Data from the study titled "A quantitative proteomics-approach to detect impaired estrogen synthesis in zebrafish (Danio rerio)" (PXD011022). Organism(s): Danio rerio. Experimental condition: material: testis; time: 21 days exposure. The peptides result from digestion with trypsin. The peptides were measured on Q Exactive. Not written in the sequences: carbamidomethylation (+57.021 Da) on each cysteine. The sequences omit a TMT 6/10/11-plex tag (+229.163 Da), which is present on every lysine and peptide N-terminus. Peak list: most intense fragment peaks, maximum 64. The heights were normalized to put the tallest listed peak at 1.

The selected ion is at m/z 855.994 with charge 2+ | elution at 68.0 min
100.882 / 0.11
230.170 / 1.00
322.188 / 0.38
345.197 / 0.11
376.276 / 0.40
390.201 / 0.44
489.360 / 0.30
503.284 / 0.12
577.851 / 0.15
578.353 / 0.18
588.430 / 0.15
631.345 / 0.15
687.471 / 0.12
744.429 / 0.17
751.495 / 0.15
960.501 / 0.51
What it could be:
1) CLQLTDYVIK (confidence 99%)
PTMs: only the fixed ones
Share of listed intensity explained: 77%
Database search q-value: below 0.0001
Organism: Danio rerio
Measured neutral mass: 1709.973 Da
Ions assigned:
376.276	y1
489.360	y2
588.430	y3
751.495	y4
390.201	b1
503.284	b2
631.345	b3
744.429	b4
960.501	b6
230.170	intact tag